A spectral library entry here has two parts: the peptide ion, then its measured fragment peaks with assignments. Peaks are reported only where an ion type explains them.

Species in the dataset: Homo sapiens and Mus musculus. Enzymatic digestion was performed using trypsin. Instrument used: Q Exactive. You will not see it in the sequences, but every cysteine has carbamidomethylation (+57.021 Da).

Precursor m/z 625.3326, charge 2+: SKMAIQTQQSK
(101.071 4) [imm Q],
(104.053 4) [imm M],
(129.102 100) [y1-H2O],
(147.113 4) [y1],
(198.123 6) [b2-H2O],
(216.134 31) [b2],
(234.144 4) [y2],
(329.163 11) [b3-H2O],
(345.179 3) [y3-NH3],
(347.175 13) [b3],
(362.205 3) [y3],
(418.213 11) [b4],
(472.257 5) [y4-H2O],
(531.295 6) [b5],
(581.817 9) [y10++],
(591.311 15) [y5],
(616.322 5) [precursor-H2O++],
(616.814 5) [precursor-NH3++],
(701.352 4) [y6-H2O],
(702.339 8) [y6-NH3],
(719.368 20) [y6],
(832.451 19) [y7],
(903.487 28) [y8],
(1034.532 39) [y9]
ID confidence: 0.99